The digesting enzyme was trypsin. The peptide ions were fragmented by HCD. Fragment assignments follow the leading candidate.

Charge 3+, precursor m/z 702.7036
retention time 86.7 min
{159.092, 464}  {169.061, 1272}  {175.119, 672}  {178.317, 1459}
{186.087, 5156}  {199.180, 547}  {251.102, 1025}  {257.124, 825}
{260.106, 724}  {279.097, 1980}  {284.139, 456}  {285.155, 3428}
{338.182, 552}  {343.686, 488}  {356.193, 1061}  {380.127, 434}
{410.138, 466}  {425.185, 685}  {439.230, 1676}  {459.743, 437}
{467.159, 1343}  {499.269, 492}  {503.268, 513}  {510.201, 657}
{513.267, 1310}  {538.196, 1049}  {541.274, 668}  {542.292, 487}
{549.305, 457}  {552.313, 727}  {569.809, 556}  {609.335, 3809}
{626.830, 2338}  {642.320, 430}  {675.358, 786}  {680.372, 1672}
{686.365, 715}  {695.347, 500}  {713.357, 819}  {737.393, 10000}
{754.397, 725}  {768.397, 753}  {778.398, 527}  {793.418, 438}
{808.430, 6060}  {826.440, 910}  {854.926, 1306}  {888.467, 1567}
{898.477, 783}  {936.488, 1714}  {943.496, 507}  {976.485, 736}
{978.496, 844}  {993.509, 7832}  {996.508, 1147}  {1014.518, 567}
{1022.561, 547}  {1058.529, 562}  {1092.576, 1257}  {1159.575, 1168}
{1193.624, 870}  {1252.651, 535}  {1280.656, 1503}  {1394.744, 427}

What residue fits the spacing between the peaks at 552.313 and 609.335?
The difference is 57.022, which corresponds to glycine (G), residue mass 57.021.

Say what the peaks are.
[(169.061, "b2-NH3"), (175.119, "y1"), (186.087, "b2"), (257.124, "internal-AGQ"), (285.155, "b3"), (338.182, "y2"), (356.193, "b4"), (439.230, "y3"), (459.743, "y9-H2O++"), (541.274, "b6"), (552.313, "y4"), (609.335, "y5"), (642.320, "b7"), (680.372, "y6"), (695.347, "b8-H2O"), (713.357, "b8"), (737.393, "y7"), (808.430, "y8"), (826.440, "b9"), (936.488, "y9"), (976.485, "y10-NH3"), (993.509, "y10"), (996.508, "b11-H2O"), (1014.518, "b11"), (1092.576, "y11"), (1193.624, "y12"), (1280.656, "y13")]

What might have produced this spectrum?
GQVAGQTALSTVGQAGAGLTYR
Conf.: 0.99
Probably co-isolated: RQQQIYAHLNPWITDGSIHAVTMK [z=4] - y5 549.305, y6 686.365, b7 888.467, y9 943.496, y10 1058.529, y11 1159.575, b10 1252.651